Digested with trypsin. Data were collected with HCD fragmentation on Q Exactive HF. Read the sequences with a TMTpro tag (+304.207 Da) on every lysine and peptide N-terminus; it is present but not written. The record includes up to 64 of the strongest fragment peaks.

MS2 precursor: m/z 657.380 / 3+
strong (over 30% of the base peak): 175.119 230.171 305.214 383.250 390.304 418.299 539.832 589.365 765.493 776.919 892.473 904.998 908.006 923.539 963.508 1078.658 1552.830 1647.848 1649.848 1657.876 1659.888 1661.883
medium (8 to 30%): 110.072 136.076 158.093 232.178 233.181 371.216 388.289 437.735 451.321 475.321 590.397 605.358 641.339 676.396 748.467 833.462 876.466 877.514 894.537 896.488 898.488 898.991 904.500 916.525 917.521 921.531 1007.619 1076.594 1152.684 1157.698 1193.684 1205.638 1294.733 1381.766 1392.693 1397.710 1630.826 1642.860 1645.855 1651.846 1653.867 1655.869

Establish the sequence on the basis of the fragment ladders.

The precursor ion at m/z 657.380 carries charge 3+, so its neutral mass is 1969.118 Da.

y ions read from the C-terminal end; the starting point is water plus a proton (19.018):
y1 175.119: +156.101 = R
y? 765.493: +590.374 = an unresolved gap
y? 894.537: +129.044 = E
y? 1007.619: +113.082 = L/I
y? 1078.658: +71.039 = A
y? 1193.684: +115.026 = D
y? 1294.733: +101.049 = T
y? 1381.766: +87.033 = S
y? 1552.830: +171.064 = a gap consistent with G + N
Last y -> MH+ (whole peptide): 417.30 = L/I with the terminal +304.21

b ions, from the N-terminus, starting at a proton (1.007):
b1 418.299: +417.292 = L/I with the terminal +304.21
b2 475.321: +57.022 = G
b3 589.365: +114.044 = N
b4 676.396: +87.031 = S
b6 892.473: +216.077 = a gap consistent with C + L/I, or D + T, or E + S
b7 963.508: +71.035 = A
b8 1076.594: +113.086 = L/I
b9 1205.638: +129.044 = E

Partial sequence: LGNSTDALE{590.374}R. L stands for leucine or isoleucine, which have the same mass.

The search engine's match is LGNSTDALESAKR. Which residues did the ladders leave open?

The gap of 590.374 is SAK[TMTpro], calculated 590.371.
The peptide's calculated mass is 1969.109 Da.

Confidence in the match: 0.99
Assignments:
y1-NH3: 158.093
y1: 175.119
tag ion: 305.214
y4++: 383.250
a1: 390.304
b1: 418.299
b2: 475.321
y7++: 539.832
b3: 589.365
y2-NH3: 590.397
b4: 676.396
y4-NH3: 748.467
y4: 765.493
y12++: 776.919
y5-NH3: 877.514
b6: 892.473
y5: 894.537
b7: 963.508
y6: 1007.619
b8: 1076.594
y7: 1078.658
y8: 1193.684
b9: 1205.638
y9: 1294.733
y10: 1381.766
y12: 1552.830